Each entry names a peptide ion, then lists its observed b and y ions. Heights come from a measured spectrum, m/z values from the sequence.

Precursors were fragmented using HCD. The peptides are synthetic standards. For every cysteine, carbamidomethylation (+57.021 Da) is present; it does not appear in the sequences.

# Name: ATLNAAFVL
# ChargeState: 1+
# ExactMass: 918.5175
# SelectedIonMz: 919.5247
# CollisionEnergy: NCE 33
          mz            I          Ion
--------------------------------------
     173.092           23           b2
     231.170            6           y2
     286.176            8           b3
     400.219           63           b4
     471.256          100           b5
     542.293           43           b6
     689.362           32           b7
     788.430           10           b8
//

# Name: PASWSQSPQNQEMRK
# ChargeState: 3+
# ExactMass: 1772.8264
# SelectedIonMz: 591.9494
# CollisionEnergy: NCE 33
          mz            I          Ion
--------------------------------------
     147.113           10           y1
     169.097           67           b2
     256.129           40           b3
     303.214           12           y2
     403.203            6       y6(2+)
     434.254           27           y3
     442.208           14           b4
     467.232            3       y7(2+)
     515.759           70       y8(2+)
     529.241            9           b5
     559.275           27       y9(2+)
     563.297           30           y4
     623.304            6      y10(2+)
     657.299           12           b6
     666.820           44      y11(2+)
     691.356           31           y5
     744.331           13           b7
     759.860           21      y12(2+)
     803.376           44      y13(2+)
     805.398           68           y6
     838.894           25      y14(2+)
     841.384            2           b8
     933.457           26           y7
    1030.510          100           y8
    1117.542           44           y9
    1245.600            9          y10
    1332.632           14          y11
//

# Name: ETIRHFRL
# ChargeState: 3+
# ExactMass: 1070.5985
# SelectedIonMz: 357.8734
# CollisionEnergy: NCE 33
          mz            I          Ion
--------------------------------------
     132.102            8           y1
     286.669           16       y4(2+)
     288.203           19           y2
     364.719          100       y5(2+)
     421.261           46       y6(2+)
     435.271           68           y3
     470.759            9       b7(2+)
     471.785           33       y7(2+)
     572.330           45           y4
//

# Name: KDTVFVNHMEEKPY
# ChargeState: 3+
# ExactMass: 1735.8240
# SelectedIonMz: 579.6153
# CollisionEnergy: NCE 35
          mz            I          Ion
--------------------------------------
     173.092            1       b3(2+)
     182.081           12           y1
     244.129           11           b2
     279.134          100           y2
     345.177            2           b3
     407.229            6           y3
     444.245            2           b4
     467.210            4       y7(2+)
     471.246            6       b8(2+)
     524.232            3       y8(2+)
     536.271            2           y4
     573.766            2       y9(2+)
     591.314            2           b5
     601.287            4      b10(2+)
     647.300            8      y10(2+)
     665.314            3           y5
     665.808            2      b11(2+)
     729.856            2      b12(2+)
     747.358            4      y12(2+)
     796.355            8           y6
     804.425            8           b7
     804.872            2      y13(2+)
     933.413            2           y7
     941.484            3           b8
    1047.456            3           y8
    1330.610            3          b11
//

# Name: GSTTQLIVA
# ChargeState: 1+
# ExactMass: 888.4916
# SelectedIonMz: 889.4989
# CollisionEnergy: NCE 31
          mz            I          Ion
--------------------------------------
     189.123           12           y2
     347.156           12           b4
     475.215           34           b5
     588.299          100           b6
     701.383           36           b7
     800.451            8           b8
//

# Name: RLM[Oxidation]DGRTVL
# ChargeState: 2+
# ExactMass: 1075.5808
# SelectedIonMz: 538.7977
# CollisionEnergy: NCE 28
          mz            I          Ion
--------------------------------------
     132.102            8           y1
     270.192            5           b2
     373.192           19       b6(2+)
     417.228            9           b3
     423.716           17       b7(2+)
     473.250           35       b8(2+)
     532.255           76           b4
     545.341          100           y5
     660.367           13           y6
     920.487            9           y8
//

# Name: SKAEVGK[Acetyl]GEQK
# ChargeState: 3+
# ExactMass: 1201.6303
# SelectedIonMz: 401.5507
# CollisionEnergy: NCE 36
          mz            I          Ion
--------------------------------------
     147.113           35           y1
     208.611            1       b4(2+)
     216.134           33           b2
     258.145           74       b5(2+)
     275.171           34           y2
     287.171           18           b3
     316.174            4       y5(2+)
     344.685            3       y6(2+)
     371.708            1       b7(2+)
     404.214            4           y3
     416.214           43           b4
     461.235          100           y4
     515.282           16           b5
     572.304            5           b6
     631.341           16           y5
     688.362           30           y6
     787.431            4           y7
//

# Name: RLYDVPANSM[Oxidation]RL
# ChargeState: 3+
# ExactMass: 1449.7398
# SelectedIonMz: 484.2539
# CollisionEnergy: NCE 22
          mz            I          Ion
--------------------------------------
     274.645            1       b4(2+)
     318.660            4       y5(2+)
     324.179            2       b5(2+)
     372.706           13       b6(2+)
     402.705           95       y7(2+)
     408.224            2       b7(2+)
     435.238            2           y3
     508.762            1       b9(2+)
     522.270           10           y4
     548.283           47           b4
     636.313           30           y5
     647.351          100           b5
     707.350           17           y6
     804.403           22           y7
     815.441            7           b7
//

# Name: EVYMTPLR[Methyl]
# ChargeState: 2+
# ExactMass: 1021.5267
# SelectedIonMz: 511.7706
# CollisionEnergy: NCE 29
          mz            I          Ion
--------------------------------------
     189.135            8           y1
     229.118           24           b2
     250.663            1       y4(2+)
     302.219            2           y2
     392.182            5           b3
     397.715            4       y6(2+)
     399.271           58           y3
     500.319           79           y4
     631.360           64           y5
     794.423          100           y6
     893.491            2           y7
//

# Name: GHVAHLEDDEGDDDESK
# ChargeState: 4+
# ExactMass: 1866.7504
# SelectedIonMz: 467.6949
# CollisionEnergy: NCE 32
          mz            I          Ion
--------------------------------------
     147.113           26           y1
     195.088           38           b2
     234.145           38           y2
     251.630            4       b5(2+)
     294.156           12           b3
     297.124            5       y5(2+)
     308.172           13       b6(2+)
     363.187           13           y3
     365.193            8           b4
     372.693           14       b7(2+)
     430.206           19       b8(2+)
     478.214           24           y4
     487.720          100       b9(2+)
     502.252           21           b5
     552.241           15      b10(2+)
     580.752            5      b11(2+)
     593.241           41           y5
     615.336           10           b6
     638.265            7      b12(2+)
     708.268           12           y6
     744.379            6           b7
     765.290           14           y7
     974.433            6           b9
//

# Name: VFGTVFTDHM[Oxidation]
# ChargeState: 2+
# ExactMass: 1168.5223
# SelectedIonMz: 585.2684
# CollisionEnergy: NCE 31
          mz            I          Ion
--------------------------------------
     166.053            9           y1
     247.144           47           b2
     303.112           22           y2
     304.166           12           b3
     405.213           12           b4
     418.139            9           y3
     433.689            1       y7(2+)
     504.282            2           b5
     519.187           22           y4
     535.734            5       y9(2+)
     666.255           59           y5
     765.324           27           y6
     866.371           12           y7
     923.393          100           y8
    1070.461           18           y9
//

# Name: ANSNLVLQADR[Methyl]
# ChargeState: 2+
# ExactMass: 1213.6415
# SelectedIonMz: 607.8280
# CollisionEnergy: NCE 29
          mz            I          Ion
--------------------------------------
     186.087           16           b2
     189.135            9           y1
     273.119            5           b3
     304.162            4           y2
     375.199           14           y3
     387.162            5           b4
     500.246           14           b5
     503.257           27           y4
     515.288            3       y9(2+)
     599.315           12           b6
     616.341          100           y5
     715.410           80           y6
     828.494           22           y7
     942.537           18           y8
    1029.569           23           y9
//